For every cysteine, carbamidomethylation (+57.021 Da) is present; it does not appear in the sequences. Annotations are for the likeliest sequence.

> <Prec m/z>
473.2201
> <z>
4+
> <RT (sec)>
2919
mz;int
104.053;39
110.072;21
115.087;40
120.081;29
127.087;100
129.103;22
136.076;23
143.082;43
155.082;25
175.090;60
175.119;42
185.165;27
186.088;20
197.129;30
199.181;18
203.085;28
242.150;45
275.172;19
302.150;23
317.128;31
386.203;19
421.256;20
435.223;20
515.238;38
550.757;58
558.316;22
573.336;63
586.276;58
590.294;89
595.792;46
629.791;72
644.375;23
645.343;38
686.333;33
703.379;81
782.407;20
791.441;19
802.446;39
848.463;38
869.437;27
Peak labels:
104.053 → Imm-M
110.072 → Imm-H
120.081 → Imm-F
175.090 → a2
175.119 → y1
186.088 → GQ internal
203.085 → b2
317.128 → MGQ internal
386.203 → GQLS internal
421.256 → y3
435.223 → y7++
515.238 → y8++
550.757 → y9++
558.316 → y4
586.276 → y10++
629.791 → y11++
645.343 → y5
686.333 → y12++
782.407 → y6
869.437 → y7
Peptide call: AMMGQLSAACSHSHFVR, high
Mods: only the fixed ones
Monoisotopic mass: 1888.8495 Da
Intensity explained: 46%
Backbone bonds with an ion: 12 of 16
From protein: Codanin-1 (CDAN1, Q8IWY9)
Residues: 487-503
Precursor neutral mass: 1888.851 Da
Residues whose order the peaks leave open: A1-M2, M3-Q5, F15-V16
Probably mixed in: AAVLWEQK (2+, m/z 472.76): b2 143.082, b3 242.150, y2 275.172, y4 590.294, y5 703.379, y6 802.446

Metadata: The sample comes from Homo sapiens. Sample conditions: material: bladder tissue; method: LC-MS/MS, Q Exactive HF. Proteolysis: trypsin. Acquired with HCD fragmentation.